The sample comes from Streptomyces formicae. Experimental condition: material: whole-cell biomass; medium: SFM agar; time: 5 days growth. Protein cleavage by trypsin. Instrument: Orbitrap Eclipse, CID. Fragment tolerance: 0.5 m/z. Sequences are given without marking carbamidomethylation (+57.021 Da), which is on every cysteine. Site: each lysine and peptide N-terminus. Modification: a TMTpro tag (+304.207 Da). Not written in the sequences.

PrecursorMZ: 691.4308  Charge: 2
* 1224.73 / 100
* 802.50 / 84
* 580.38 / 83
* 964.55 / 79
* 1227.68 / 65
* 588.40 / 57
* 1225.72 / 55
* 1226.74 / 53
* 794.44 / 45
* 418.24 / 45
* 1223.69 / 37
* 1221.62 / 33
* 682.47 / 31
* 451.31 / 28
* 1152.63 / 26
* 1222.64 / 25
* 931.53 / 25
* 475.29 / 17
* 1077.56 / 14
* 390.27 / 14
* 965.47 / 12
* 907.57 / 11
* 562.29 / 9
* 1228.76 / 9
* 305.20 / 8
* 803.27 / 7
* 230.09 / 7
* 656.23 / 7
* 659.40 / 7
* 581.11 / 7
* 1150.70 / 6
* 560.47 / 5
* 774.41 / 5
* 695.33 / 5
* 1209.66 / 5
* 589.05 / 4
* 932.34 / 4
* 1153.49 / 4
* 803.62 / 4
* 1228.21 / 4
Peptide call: LGIVDEK - 99%
Calculated monoisotopic mass: 1380.8474 Da
Precursor mass error: -0.2 ppm
Protein match: Peptidase M6-like domain-containing protein (KY5_8028c, A0A291QND1)
Protein's organism: Streptomyces formicae
Order not fixed by the main ion series: none
Fragment assignments: b5 802.50, y2 580.38, y6 964.55, b3 588.40, y4 794.44, b1 418.24, parent-H2O++ 682.47, y1 451.31, b6 931.53, b2 475.29, a1 390.27, y6 13C 965.47, y5 907.57, y2-H2O 562.29, a4 659.40, a3 560.47, a5 774.41, y3 695.33, b6 13C 932.34